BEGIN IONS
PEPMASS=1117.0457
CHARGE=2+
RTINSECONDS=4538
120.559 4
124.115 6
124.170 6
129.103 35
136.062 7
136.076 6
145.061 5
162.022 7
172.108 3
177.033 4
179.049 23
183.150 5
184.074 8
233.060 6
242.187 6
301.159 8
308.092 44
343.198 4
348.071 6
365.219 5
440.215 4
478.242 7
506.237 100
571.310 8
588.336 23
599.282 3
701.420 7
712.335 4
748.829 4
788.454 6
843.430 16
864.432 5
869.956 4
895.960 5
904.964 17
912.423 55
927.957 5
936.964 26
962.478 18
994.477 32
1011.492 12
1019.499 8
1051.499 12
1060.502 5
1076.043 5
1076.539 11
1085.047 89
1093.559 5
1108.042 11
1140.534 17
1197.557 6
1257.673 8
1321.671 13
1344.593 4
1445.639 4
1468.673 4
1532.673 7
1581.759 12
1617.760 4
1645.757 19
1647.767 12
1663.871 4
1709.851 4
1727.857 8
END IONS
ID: (ac)-SYGRPPPDVEGM(ox)TSLKVDNL
Match confidence: very strong
Molecular formula: C96H153N25O34S
Theoretical neutral mass: 2232.0732 Da
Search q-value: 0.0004
Protein match: Serine/arginine-rich splicing factor 2 (Srsf2, Q62093)
Location: 2-21
Observed mass: 2232.077 Da
Residues whose order the peaks leave open: S1-R4, P5-D8, K16-V17
Annotated peaks: 136.076: imm(Y) | 242.187: internal LK | 343.198: internal KVD | 478.242: a4 | 506.237: b4 | 571.310: y5-NH3 | 588.336: y5 | 599.282: b11^2 | 701.420: y6 | 788.454: y7 | 864.432: y16^2 | 912.423: b8 | 927.957: b17-H2O^2 | 936.964: b17^2 | 962.478: y18-NH3^2 | 994.477: b18^2 | 1011.492: b9 | 1051.499: b19^2 | 1076.539: y10-NH3 | 1085.047: precursor-CH4SO^2 | 1093.559: y10 | 1108.042: precursor-H2O^2 | 1140.534: b10 | 1197.557: b11 | 1257.673: y12-CH4SO | 1321.671: y12 | 1344.593: b12 | 1445.639: b13 | 1468.673: b14-CH4SO | 1532.673: b14 | 1581.759: b15-CH4SO | 1617.760: a15 | 1645.757: b15 | 1709.851: y16-H2O | 1727.857: y16

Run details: The biological material was derived from Mus musculus. Protease digestion: not performed. Fragmentation: HCD.